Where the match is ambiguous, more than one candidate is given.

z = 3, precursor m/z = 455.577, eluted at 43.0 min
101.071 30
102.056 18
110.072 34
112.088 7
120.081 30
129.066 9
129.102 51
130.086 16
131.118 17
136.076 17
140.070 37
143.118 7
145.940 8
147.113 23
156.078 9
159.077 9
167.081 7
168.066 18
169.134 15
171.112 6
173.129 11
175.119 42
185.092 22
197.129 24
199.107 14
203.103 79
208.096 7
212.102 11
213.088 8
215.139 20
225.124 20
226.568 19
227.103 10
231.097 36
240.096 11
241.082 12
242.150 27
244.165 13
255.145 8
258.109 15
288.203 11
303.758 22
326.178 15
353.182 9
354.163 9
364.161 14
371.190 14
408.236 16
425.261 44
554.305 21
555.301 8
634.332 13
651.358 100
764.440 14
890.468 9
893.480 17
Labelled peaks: y1 +R (175.119), y2 +L (288.203), y3 +H (425.261), y4 +E (554.305), y5 +P (651.358), y5^2+ (326.178), y6 +I (764.440), y7 +E (893.480), b2 +TE (231.097), y3-NH3 (408.236), y5-NH3 (634.332), b2-H2O (213.088), a2 (203.103), PE-CO internal (199.107), PE internal (227.103), QE-H2O internal (240.096), LQ internal (242.150), QE internal (258.109), ELQ-H2O internal (353.182), PEH internal (364.161), ELQ internal (371.190), imm Q (101.071), imm E (102.056), imm H (110.072), imm R-NH3 (112.088)
Candidate sequences: {"TELQEIPEHLR": "99%"}
Modifications: none | Theoretical neutral mass: 1363.7096 Da | Backbone bonds with an ion: 8 of 10 | Observed mass: 1363.709 Da

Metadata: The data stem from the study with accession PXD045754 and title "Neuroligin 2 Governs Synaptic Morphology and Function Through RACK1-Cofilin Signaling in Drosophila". This sample is of Drosophila melanogaster origin. The sample: extract: affinity pull-down. Proteins were subjected to digestion with trypsin. Recorded with HCD fragmentation (instrument: Q Exactive).